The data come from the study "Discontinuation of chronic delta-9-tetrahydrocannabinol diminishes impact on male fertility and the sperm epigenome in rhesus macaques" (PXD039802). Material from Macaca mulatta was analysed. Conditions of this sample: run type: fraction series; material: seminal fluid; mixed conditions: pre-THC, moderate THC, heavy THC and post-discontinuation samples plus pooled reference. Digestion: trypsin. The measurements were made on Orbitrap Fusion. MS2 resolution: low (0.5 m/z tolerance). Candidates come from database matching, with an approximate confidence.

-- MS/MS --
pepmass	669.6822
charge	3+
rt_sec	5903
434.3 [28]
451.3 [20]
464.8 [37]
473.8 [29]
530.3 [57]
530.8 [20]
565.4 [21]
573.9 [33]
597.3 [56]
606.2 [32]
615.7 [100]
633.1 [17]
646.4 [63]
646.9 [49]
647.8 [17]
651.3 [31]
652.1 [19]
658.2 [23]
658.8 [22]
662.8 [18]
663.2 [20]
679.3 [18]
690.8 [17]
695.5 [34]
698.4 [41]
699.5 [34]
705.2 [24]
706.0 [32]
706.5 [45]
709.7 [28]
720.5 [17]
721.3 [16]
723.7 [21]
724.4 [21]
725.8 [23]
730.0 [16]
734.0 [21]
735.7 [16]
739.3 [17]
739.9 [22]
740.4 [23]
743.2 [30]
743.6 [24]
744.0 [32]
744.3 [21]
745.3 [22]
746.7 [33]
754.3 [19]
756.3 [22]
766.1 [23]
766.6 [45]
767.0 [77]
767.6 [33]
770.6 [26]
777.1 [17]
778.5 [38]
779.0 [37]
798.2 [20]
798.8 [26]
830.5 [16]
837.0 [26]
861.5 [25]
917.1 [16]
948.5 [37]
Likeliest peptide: [TMTpro]-MGPGLSVLSYTYVC[Carbamidomethyl]R
Confidence: confident, 99%
Monoisotopic mass: 2006.0290 Da
Precursor error: -2.1 ppm
Intensity explained: 22%
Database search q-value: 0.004
Annotation: 530.3 b8²⁺ | 597.3 y4 | 698.4 y5 | 948.5 y7 | 573.9 b9²⁺ | 706.0 b11²⁺ | 473.8 b7²⁺ | 434.3 y3 | 709.7 y12²⁺ | 837.0 b13²⁺ | 861.5 y6 | 917.1 b14²⁺